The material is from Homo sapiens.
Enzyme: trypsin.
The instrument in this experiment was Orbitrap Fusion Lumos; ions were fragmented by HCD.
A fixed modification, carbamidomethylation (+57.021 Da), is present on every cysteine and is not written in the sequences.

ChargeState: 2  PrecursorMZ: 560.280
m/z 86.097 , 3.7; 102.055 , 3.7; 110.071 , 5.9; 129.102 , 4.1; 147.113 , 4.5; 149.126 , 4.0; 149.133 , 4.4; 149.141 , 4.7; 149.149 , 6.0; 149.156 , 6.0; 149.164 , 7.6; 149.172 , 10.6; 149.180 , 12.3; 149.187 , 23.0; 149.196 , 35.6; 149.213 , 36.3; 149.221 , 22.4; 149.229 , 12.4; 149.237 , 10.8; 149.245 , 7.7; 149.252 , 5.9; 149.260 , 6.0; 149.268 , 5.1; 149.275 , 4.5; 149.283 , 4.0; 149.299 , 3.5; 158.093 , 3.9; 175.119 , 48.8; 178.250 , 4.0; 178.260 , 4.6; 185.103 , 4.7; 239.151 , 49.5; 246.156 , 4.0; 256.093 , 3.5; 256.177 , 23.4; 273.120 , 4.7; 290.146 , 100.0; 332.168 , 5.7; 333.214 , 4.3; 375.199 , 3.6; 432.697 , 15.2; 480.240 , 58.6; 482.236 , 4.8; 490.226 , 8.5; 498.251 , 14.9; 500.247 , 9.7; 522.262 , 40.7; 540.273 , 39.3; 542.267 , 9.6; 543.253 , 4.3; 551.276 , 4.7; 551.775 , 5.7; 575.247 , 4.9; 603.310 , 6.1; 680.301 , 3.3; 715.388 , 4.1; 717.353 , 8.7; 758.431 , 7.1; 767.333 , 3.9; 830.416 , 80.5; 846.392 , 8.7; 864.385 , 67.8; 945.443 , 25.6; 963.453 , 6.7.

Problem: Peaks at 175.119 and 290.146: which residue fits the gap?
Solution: Gap: 115.027 | Match: aspartate (D) | Residue mass: 115.027

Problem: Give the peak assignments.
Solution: 175.119 y_1; 290.146 y_2; 680.301 y_5; 767.333 y_6; 864.385 y_7; 432.697 y_7²⁺; 256.177 b_2; 715.388 b_6; 830.416 b_7; 945.443 b_8; 158.093 y_1-NH3; 273.120 y_2-NH3; 239.151 b_2-NH3; 551.276 parent-H2O²⁺; 575.247 int. PSFQD; 551.775 parent-H2O²⁺ isotope

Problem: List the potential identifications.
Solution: VRPSFQDDR - 99%

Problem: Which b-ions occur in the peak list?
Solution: b2, b6, b7 and b8.

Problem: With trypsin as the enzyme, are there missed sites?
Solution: The peptide contains none.